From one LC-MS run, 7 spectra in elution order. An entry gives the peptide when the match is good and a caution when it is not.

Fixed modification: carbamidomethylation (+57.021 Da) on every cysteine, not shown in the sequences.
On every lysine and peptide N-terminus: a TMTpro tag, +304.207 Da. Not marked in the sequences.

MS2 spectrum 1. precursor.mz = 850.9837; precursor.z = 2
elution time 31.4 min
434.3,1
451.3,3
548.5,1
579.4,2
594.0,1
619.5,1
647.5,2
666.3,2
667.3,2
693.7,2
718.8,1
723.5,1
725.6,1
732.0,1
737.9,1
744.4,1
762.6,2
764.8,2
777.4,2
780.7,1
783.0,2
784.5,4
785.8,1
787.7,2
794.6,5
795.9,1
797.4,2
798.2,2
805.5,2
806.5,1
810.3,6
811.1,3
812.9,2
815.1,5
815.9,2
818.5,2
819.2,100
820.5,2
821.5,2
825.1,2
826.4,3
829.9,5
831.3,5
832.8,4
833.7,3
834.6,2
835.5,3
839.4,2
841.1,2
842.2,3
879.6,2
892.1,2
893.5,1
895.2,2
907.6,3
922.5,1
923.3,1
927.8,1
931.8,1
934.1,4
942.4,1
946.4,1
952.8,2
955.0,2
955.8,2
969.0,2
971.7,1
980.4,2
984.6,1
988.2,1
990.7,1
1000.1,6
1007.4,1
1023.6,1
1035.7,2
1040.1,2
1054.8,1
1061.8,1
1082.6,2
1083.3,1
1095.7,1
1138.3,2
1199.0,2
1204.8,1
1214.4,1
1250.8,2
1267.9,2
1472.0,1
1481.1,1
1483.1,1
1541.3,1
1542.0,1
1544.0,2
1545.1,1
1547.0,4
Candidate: ENVM(+15.99)LQSQK
Confidence: 0.90
Modifications: oxidation on M4
Calculated mass: 1699.9424 Da
Cleavages seen: 2 of 8
Observed mass: 1699.953 Da
Annotated peaks: y1 = 451.3, b3 = 647.5, p-H2O^2 = 842.2, a5 = 879.6

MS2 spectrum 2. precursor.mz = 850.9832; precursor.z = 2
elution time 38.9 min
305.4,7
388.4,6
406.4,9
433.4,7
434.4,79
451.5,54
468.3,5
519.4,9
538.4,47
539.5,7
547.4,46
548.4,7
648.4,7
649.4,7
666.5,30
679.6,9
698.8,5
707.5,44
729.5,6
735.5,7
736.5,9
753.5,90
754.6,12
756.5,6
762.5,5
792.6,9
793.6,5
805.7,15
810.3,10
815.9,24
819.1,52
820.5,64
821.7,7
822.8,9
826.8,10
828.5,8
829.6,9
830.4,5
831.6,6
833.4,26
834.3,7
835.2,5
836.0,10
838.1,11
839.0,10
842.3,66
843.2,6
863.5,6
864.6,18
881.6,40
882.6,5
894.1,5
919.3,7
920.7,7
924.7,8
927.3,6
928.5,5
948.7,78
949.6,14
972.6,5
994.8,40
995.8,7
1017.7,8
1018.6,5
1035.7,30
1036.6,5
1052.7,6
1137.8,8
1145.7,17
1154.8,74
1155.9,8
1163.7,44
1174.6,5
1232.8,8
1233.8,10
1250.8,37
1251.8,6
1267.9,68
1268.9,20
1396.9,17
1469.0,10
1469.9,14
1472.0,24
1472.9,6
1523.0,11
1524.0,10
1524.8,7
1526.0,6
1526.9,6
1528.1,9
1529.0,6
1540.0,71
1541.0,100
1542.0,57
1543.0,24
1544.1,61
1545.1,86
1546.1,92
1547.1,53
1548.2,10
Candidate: EICLQSQSK
Confidence: 0.99
Modifications: only the fixed ones
Calculated mass: 1699.9424 Da
Cleavages seen: 8 of 8
Observed mass: 1699.952 Da
Annotated peaks: a1 = 406.4, y1-H2O = 433.4, b1 = 434.4, y1 = 451.5, a2 = 519.4, y2 = 538.4, y2 iso1 = 539.5, b2 = 547.4, b2 iso1 = 548.4, y3 = 666.5, a3 = 679.6, b3 = 707.5, y4-H2O = 735.5, y4-NH3 = 736.5, y4 = 753.5, y4 iso1 = 754.6, a4 = 792.6, b4 = 820.5, b4 iso1 = 821.7, p-H2O^2 = 842.3, y5-H2O = 863.5, y5-NH3 = 864.6, y5 = 881.6, y5 iso1 = 882.6, b5 = 948.7, b5 iso1 = 949.6, y6 = 994.8, y6 iso1 = 995.8, b6-H2O = 1017.7, b6 = 1035.7, b6 iso1 = 1036.6, b7-H2O = 1145.7, y7 = 1154.8, y7 iso1 = 1155.9, b7 = 1163.7, b8-H2O = 1232.8, b8-NH3 = 1233.8, b8 = 1250.8, b8 iso1 = 1251.8, y8 = 1267.9, y8 iso1 = 1268.9

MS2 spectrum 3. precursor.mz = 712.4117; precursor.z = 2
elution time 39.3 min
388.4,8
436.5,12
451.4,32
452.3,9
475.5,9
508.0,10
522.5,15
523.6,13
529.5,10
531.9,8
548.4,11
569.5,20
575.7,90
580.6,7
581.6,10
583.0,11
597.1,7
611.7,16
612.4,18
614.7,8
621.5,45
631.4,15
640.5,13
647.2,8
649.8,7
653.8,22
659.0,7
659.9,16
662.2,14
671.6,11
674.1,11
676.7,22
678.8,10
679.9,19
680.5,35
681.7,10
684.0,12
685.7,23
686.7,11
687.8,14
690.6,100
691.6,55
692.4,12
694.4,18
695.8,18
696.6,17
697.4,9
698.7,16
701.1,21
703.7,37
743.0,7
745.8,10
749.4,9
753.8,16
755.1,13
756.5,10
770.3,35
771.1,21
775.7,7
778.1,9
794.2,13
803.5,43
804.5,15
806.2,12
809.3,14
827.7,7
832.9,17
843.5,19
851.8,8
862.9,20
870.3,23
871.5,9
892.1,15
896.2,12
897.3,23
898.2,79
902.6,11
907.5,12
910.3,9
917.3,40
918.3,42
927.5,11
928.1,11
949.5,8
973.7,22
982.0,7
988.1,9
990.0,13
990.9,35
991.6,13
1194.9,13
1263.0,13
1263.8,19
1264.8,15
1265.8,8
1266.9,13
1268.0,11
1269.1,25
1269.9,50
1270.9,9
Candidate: GYYDVAK
Confidence: 0.80
Runners-up: something else (0.20)
Observed mass: 1422.809 Da
Annotated peaks: y1 = 451.4, y1 iso1 = 452.3, y2 = 522.5, y6^2 = 531.9, y3 = 621.5, p-H2O^2 = 703.7, a4 = 775.7, b4 = 803.5, b4 iso1 = 804.5, b5 = 902.6

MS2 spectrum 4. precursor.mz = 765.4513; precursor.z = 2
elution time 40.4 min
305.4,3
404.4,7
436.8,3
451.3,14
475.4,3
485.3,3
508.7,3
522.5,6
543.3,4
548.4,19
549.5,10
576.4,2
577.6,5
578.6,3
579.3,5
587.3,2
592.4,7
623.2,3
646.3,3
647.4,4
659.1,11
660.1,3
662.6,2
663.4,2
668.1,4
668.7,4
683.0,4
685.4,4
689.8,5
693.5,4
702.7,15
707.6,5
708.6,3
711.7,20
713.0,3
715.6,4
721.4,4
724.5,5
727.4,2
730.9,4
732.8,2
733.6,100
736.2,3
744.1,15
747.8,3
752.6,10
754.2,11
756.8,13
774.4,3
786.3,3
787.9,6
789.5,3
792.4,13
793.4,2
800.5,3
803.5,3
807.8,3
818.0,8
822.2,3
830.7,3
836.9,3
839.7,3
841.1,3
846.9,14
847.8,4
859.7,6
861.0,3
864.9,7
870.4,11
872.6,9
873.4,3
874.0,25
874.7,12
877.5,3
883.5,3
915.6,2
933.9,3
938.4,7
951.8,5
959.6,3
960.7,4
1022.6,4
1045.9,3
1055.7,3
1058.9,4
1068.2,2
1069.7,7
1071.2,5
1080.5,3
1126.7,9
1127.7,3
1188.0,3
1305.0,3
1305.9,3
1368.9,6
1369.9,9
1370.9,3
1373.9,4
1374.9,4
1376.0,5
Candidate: VATAEAMTK
Confidence: 0.90
Modifications: only the fixed ones
Calculated mass: 1528.8780 Da
Cleavages seen: 6 of 8
Observed mass: 1528.888 Da
Annotated peaks: b1 = 404.4, y1 = 451.3, b2 = 475.4, a3 = 548.4, b3 = 576.4, b4 = 647.4, y4 = 754.2, p-H2O^2 = 756.8, y5 = 883.5, y7 = 1055.7, y8 = 1126.7, y8 iso1 = 1127.7

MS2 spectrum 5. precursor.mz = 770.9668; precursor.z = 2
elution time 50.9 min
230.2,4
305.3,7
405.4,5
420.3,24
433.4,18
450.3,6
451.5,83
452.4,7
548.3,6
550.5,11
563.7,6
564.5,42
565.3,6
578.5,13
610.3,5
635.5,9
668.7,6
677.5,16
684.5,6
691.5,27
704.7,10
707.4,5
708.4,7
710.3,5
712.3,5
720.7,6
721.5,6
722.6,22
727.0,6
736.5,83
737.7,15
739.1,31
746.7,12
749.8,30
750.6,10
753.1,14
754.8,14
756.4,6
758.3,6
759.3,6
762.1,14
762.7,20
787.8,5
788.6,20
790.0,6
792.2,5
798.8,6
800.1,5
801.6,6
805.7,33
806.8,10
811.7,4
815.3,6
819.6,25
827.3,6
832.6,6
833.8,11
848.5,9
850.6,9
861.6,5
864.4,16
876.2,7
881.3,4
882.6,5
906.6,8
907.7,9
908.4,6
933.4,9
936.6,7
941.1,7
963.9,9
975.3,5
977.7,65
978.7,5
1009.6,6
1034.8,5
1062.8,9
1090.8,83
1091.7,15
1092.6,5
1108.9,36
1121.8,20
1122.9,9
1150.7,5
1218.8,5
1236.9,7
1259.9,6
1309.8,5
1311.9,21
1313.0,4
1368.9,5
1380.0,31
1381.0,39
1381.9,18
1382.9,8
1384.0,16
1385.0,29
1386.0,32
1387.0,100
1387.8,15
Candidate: DSALQSALK
Confidence: 0.99
Modifications: only the fixed ones
Calculated mass: 1539.9118 Da
Cleavages seen: 8 of 8
Observed mass: 1539.919 Da
Annotated peaks: b1 = 420.3, y1-H2O = 433.4, y1 = 451.5, y1 iso1 = 452.4, a3 = 550.5, y2 = 564.5, y2 iso1 = 565.3, b3 = 578.5, y3 = 635.5, b4 = 691.5, y4 = 722.6, p-H2O^2 = 762.1, b5-H2O = 801.6, b5 = 819.6, y5-H2O = 832.6, y5 = 850.6, b6 = 906.6, y6 = 963.9, b7 = 977.7, b7 iso1 = 978.7, y7 = 1034.8, b8 = 1090.8, b8 iso1 = 1091.7, y8 = 1121.8, y8 iso1 = 1122.9

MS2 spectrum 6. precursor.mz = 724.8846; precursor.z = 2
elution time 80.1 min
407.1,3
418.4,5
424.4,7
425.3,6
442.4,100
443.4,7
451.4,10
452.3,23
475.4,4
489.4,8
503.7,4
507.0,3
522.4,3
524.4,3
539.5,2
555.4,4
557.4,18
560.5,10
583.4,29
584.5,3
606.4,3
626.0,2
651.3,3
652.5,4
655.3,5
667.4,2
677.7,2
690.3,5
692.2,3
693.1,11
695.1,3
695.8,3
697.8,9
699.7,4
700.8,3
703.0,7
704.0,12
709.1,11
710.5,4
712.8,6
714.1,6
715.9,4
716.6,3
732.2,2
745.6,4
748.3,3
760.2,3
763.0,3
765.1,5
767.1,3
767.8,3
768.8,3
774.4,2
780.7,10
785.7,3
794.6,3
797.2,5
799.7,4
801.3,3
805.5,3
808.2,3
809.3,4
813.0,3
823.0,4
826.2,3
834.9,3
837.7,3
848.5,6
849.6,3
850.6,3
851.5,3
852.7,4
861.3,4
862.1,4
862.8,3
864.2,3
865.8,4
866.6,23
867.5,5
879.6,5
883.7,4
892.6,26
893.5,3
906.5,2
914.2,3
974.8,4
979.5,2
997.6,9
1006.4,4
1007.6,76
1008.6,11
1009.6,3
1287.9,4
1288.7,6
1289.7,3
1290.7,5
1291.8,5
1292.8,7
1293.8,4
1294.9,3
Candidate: FMPPDDPLGR
Confidence: 0.90
Modifications: only the fixed ones
Calculated mass: 1447.7454 Da
Cleavages seen: 4 of 9
Observed mass: 1447.755 Da
Annotated peaks: y4 = 442.4, y4 iso1 = 443.4, b1 = 452.3, a2 = 555.4, y5 = 557.4, b2 = 583.4, b2 iso1 = 584.5, a3 = 652.5, y8-H2O = 848.5, y8 = 866.6, y8 iso1 = 867.5, b5 = 892.6, b5 iso1 = 893.5, y9 = 997.6, b6 = 1007.6, b6 iso1 = 1008.6

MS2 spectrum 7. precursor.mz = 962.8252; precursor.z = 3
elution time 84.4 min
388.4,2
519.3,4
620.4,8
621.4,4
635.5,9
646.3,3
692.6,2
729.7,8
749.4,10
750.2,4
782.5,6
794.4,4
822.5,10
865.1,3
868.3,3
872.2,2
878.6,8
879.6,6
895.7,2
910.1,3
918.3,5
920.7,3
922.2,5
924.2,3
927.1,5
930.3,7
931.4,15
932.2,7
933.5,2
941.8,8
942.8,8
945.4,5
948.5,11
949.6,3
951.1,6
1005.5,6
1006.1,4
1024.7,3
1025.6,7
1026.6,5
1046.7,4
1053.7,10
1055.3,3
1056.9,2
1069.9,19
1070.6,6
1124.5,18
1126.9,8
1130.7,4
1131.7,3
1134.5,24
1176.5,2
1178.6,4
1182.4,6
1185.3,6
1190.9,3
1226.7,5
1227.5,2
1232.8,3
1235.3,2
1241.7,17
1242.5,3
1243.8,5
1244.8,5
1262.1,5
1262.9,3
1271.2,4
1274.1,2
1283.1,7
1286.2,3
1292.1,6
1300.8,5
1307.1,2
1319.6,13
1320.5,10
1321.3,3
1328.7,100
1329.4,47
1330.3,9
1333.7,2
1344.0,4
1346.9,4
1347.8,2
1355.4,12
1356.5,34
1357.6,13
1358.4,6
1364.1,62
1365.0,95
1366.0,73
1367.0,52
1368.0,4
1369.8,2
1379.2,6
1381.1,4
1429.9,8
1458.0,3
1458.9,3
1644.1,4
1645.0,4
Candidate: TTQFSCTLGEKFEETTADGR
Confidence: 0.99
Modifications: only the fixed ones
Calculated mass: 2885.4362 Da
Cleavages seen: 14 of 19
Observed mass: 2885.454 Da
Annotated peaks: y5 = 519.3, y6 = 620.4, y6 iso1 = 621.4, b3 = 635.5, y10^2 = 729.7, y7 = 749.4, b4 = 782.5, y12^2 = 822.5, y8 = 878.6, y8 iso1 = 879.6, b11^2 = 931.4, y9 = 1025.6, y9 iso1 = 1026.6, b13^2 = 1069.9, b7 = 1130.7, b7 iso1 = 1131.7, b14^2 = 1134.5, y18^2 = 1190.9, b16^2 = 1235.3, b8 = 1243.8, b8 iso1 = 1244.8, b9 = 1300.8, b18-H2O^2 or b18-NH3^2 = 1319.6, b19^2 = 1356.5, b10 = 1429.9, y10 = 1458.0, y10 iso1 = 1458.9

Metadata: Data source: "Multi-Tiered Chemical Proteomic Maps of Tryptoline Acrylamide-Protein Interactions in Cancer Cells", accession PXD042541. The sample was prepared from Homo sapiens. Human cancer cells treated with alkynylated stereoprobes; labelled proteins enriched and analysed by multiplexed chemoproteomic LC-MS/MS on Orbitrap Fusion/Eclipse. The sample: strain: Ramos; material: cells. Proteolytic enzyme: trypsin. How were the ions fragmented? By CID. Fragment masses are of low resolution, good to about 0.5 m/z.